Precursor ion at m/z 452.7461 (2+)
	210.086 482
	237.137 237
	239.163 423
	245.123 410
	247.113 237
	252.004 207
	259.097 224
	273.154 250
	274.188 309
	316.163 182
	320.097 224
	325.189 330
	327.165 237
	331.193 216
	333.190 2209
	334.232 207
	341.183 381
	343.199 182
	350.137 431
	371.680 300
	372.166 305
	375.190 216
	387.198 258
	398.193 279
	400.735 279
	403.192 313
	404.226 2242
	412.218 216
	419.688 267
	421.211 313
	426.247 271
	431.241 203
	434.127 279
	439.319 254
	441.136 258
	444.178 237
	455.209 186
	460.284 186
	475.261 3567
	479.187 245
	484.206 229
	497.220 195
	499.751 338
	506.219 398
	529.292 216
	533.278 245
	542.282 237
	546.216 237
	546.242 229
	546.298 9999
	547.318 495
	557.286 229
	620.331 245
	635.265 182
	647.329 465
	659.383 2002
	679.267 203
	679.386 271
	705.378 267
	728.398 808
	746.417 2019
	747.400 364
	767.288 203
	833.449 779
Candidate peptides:
1. ASSIAAAASR [0.99]
Formula: C36H65N13O14; Mass error: +0.3 ppm; Explained intensity: 65%; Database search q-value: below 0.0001; Source protein: UbiH/COQ6 monooxygenase family (BruAb1_1875, Q57AZ7); Taxon: Brucella abortus; Neutral mass: 903.478 Da; Order not fixed by the main ion series: A8-R10
Labelled peaks: y2-NH3 = 245.123; y3-NH3 = 316.163; y3 = 333.190; b4-H2O = 341.183; internal SIAA = 343.199; y4-NH3 = 387.198; y4 = 404.226; b5-H2O = 412.218; y5 = 475.261; y6 = 546.298; y7 = 659.383; y8-H2O = 728.398; y8 = 746.417; y9 = 833.449

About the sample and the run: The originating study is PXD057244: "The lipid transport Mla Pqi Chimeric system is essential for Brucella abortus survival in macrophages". The sample material stems from Brucella abortus. Recorded for this sample: material: cell lysate; extract: Strep-tag affinity pull-down of MpcA (MagStrep XT beads). The peptides come from proteins digested with trypsin. The spectra were recorded on timsTOF Pro.